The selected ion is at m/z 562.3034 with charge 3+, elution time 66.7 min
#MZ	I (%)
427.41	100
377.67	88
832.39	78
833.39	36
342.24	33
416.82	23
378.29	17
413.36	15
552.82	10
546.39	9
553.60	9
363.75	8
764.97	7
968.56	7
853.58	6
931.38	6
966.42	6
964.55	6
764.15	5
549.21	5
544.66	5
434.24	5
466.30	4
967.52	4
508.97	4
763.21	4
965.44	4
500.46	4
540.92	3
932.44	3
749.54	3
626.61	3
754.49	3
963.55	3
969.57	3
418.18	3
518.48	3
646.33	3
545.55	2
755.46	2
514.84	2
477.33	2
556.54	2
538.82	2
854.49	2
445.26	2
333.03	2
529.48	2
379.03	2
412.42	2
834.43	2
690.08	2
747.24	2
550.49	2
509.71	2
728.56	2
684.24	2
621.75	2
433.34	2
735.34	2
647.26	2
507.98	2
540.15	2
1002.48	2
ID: (tmtpro)-LQHAVPADDGTTR
Posterior probability: 99%
PTMs: a TMTpro tag on the N-terminus | Calculated mass: 1683.8865 Da | Mass error: +1.1 ppm | Explained intensity: 69% | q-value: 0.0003 | Protein: Plakophilin-4 (PKP4, Q99569) | Residues: 497-509 | Taxon: Homo sapiens | Observed mass: 1683.888 Da
Marked peaks: b5 2+ = 427.41; b4 2+ = 377.67; y8 = 832.39; y8 M+1 = 833.39; b3 2+ = 342.24; y8 2+ = 416.82; b2 = 546.39; b5 = 853.58; y9 = 931.38; y5 = 549.21; y4 = 434.24; y9 2+ = 466.30; y9 M+1 = 932.44; b4 = 754.49; b5 M+1 = 854.49; y7 = 735.34; y10 = 1002.48

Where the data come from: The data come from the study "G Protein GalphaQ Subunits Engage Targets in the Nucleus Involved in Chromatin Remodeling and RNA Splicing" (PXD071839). The sample was taken from Homo sapiens. Biotin labeling (500 µM, 1 h), streptavidin pulldown, on-bead trypsin digestion, TMT10plex labeling, high-pH reversed-phase fractionation into 8 fractions; nano-LC C18 on Orbitrap Fusion with multinotch SPS-MS3; Proteome Discoverer 2.4. Experimental condition: strain: HEK293A; material: cells; extract: streptavidin pulldown of biotinylated proteins; multiplexed conditions: Galphaq(Q209L)-TurboID, Galphaq(wild type)-TurboID, TurboID-CaaX control. The peptides result from digestion with trypsin. Instrument = Orbitrap Fusion; fragmentation = CID. The fragment scans are low resolution (about ±0.5 m/z).